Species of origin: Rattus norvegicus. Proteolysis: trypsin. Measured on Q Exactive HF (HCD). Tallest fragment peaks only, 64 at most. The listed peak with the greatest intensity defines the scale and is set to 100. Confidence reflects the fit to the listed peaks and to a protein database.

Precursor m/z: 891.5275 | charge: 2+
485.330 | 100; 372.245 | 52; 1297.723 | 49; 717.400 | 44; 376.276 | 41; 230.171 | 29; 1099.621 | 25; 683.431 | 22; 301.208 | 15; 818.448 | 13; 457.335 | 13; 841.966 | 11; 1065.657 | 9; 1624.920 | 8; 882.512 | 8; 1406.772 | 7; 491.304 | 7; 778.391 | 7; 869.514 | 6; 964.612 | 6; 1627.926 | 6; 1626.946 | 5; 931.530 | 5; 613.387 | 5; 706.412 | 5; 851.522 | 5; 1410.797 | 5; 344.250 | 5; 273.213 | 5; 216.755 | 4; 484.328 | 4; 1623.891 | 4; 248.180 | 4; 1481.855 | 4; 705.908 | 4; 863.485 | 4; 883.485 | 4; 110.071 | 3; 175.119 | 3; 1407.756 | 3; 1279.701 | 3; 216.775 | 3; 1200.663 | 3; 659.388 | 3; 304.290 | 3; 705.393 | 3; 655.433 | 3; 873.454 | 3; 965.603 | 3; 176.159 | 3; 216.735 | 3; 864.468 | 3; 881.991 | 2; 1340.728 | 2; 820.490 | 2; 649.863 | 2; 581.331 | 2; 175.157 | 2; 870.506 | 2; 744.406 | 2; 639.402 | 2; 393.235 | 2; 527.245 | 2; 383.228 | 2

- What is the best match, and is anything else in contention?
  {"[TMT6plex]-AALPTPALTPEDK[TMT6plex]": 0.99}

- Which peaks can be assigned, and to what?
  intact tag (230.171), a1 (273.213), b1 (301.208), a2 (344.250), b2 (372.245), y1 (376.276), internal ALPT (383.228), a3 (457.335), b3 (485.330), y2 (491.304), internal PTPALT (581.331), a5 (655.433), b5 (683.431), y11^2+ (705.908), y11^2+ M+1 (706.412), y4 (717.400), y5 (818.448), b7 (851.522), y6 (931.530), b8 (964.612), b9 (1065.657), y8 (1099.621), y9 (1200.663), y10-H2O (1279.701), y10 (1297.723), b12 (1406.772), y11 (1410.797), y12 (1481.855)

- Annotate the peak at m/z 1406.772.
  The signal at m/z 1406.772 is annotated b12: the first 12 residues (AALPTPALTPED), charge 1+.

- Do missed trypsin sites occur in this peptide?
  Zero missed sites.